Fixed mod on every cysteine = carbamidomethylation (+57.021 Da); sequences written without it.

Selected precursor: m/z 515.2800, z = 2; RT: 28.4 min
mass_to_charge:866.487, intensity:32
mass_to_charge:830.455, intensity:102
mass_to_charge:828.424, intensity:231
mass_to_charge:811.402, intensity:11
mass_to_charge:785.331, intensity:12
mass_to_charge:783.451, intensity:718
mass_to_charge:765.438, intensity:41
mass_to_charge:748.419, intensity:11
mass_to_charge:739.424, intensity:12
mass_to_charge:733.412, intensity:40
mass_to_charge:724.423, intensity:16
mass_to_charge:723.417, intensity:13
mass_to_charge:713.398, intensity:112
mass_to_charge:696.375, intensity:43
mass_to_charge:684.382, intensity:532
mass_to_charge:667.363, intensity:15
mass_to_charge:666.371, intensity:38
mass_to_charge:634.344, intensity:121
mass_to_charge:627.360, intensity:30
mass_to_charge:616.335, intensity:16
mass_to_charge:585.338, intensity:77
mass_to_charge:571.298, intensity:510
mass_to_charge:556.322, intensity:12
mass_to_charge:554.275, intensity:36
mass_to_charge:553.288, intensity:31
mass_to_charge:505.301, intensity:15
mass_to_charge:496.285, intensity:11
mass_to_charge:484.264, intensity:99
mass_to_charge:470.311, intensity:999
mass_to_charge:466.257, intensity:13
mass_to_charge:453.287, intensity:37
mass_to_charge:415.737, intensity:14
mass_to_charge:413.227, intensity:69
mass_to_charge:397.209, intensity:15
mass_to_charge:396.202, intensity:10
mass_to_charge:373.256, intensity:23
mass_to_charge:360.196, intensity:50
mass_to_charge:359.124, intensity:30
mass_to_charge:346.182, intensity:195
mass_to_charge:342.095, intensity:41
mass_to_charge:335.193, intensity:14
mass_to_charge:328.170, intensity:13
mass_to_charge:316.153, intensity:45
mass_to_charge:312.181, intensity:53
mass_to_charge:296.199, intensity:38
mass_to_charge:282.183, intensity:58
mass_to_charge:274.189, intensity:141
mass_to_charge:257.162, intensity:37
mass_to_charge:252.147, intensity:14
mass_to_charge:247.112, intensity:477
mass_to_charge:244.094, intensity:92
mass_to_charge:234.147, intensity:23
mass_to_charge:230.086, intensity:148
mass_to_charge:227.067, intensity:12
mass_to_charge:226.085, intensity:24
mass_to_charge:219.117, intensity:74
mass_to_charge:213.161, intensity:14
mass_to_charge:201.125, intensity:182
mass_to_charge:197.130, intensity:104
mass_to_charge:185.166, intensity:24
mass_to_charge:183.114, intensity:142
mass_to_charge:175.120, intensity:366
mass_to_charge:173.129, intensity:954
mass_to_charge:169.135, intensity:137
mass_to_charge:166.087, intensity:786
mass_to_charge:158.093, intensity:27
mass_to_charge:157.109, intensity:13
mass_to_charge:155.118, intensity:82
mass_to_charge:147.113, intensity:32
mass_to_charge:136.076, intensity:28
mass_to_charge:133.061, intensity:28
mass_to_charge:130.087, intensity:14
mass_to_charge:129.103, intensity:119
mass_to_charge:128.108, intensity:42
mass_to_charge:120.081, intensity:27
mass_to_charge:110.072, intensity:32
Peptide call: VM(ox)VLSATHR
Estimated confidence: very strong
Formula: C43H76N14O13S
Calculated mass: 1028.5437 Da
Mass error: +1.7 ppm
Explained intensity: 41%
Bond coverage: 7 of 8
Order not shown by the fragments: V1-M2
Peak labels:
immonium H: 110.072
y1-H2O: 157.109
y1-NH3: 158.093
y1: 175.120
b2-CH4SO: 183.114
a2: 219.117
b2: 247.112
b3-CH4SO: 282.183
y2: 312.181
b3-H2O: 328.170
b3: 346.182
internal M(ox)VL: 360.196
y3-NH3: 396.202
y3: 413.227
y4-H2O: 466.257
y4: 484.264
y5-H2O: 553.288
y5-NH3: 554.275
y5: 571.298
y6-H2O: 666.371
y6: 684.382
y7-H2O: 765.438
y7: 783.451
y8-CH4SO: 866.487

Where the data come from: The specimen is from Homo sapiens. Fragmentation | HCD.